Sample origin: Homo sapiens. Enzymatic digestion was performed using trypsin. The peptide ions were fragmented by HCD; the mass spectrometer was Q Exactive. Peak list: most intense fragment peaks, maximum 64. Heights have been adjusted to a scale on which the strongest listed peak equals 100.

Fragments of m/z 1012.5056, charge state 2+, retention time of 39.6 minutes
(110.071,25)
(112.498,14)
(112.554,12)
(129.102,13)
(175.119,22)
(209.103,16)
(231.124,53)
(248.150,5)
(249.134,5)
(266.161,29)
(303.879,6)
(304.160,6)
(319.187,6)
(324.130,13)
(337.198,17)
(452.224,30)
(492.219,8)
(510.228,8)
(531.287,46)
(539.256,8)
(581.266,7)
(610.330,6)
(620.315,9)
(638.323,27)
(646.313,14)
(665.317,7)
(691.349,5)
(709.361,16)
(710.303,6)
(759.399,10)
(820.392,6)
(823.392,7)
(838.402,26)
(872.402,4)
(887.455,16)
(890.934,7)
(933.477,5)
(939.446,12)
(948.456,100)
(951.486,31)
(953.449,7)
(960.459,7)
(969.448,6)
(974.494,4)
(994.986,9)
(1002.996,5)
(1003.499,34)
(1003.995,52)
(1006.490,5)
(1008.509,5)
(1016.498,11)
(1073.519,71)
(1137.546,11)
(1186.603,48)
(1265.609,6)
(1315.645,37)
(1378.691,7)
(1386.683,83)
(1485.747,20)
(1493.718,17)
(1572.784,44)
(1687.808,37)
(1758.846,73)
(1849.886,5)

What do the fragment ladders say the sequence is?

Precursor neutral mass is 2022.997 Da (m/z 1012.5056, charge state 2+).

Stepping through the y ions from the C-terminus, beginning from water plus a proton (19.018):
y1 175.119: +156.101 = R
y2 304.160: +129.041 = tentatively E
y4 531.287: +227.127 = possibly A + R, or L/I + N, or Q + V (order not shown)
y5 646.313: +115.026 = D
y6 759.399: +113.086 = L/I
y7 887.455: +128.056 = Q
y8 1016.498: +129.043 = E
y9 1073.519: +57.021 = G
y10 1186.603: +113.084 = L/I
y11 1315.645: +129.042 = E
y12 1386.683: +71.038 = A
y13 1485.747: +99.064 = V
y14 1572.784: +87.037 = S
y15 1687.808: +115.024 = D
y16 1758.846: +71.038 = A
Delta mass, final y ion to intact peptide (MH+): 265.16 = possibly H + K (order not shown)

The b series goes from the N-terminus, and its starting value is a proton (1.007):
b2 266.161: +265.154 = possibly H + K (order not shown)
b3 337.198: +71.037 = A
b4 452.224: +115.026 = D
b5 539.256: +87.032 = S
b6 638.323: +99.067 = V
b7 709.361: +71.038 = A
b8 838.402: +129.041 = E
b9 951.486: +113.084 = L/I
b10 1008.509: +57.023 = G
b11 1137.546: +129.037 = E
b12 1265.609: +128.063 = Q
b13 1378.691: +113.082 = L/I
b14 1493.718: +115.027 = D
b? 1849.886: +356.168 = an open gap
From the final b ion to the full peptide (MH+, water subtracted): 156.11 = R

The steps fix [265.154 Da]ADSVAELGEQLD[227.127 Da][129.041 Da]R, where a mass stands for residues that they leave open. Any L could be I.

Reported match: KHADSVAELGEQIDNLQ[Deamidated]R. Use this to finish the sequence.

KH accounts for the 265.154 gap (calc. 265.154).
NL accounts for the 227.127 gap (calc. 227.127).
Q[Deamidated] accounts for the 129.041 gap (calc. 129.043).
Its calculated mass is 2022.997 Da, and the precursor gives 2022.997.

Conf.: 98%
Fragment matches:
immonium H 110.071
y1 175.119
internal HA 209.103
b2-18 248.150
b2-17 249.134
b2 266.161
y2 304.160
b3-18 319.187
internal HAD 324.130
b3 337.198
b4 452.224
y4 531.287
b5 539.256
a6 610.330
b6-18 620.315
b6 638.323
y5 646.313
b7-18 691.349
b7 709.361
y6 759.399
b8-18 820.392
b8 838.402
y7 887.455
b9-18 933.477
y17-18^2+ 939.446
y17^2+ 948.456
b9 951.486
parent-18^2+ 1003.499
parent-17^2+ 1003.995
b10 1008.509
y8 1016.498
y9 1073.519
b11 1137.546
y10 1186.603
b12 1265.609
y11 1315.645
b13 1378.691
y12 1386.683
y13 1485.747
b14 1493.718
y14 1572.784
y15 1687.808
y16 1758.846
b17 1849.886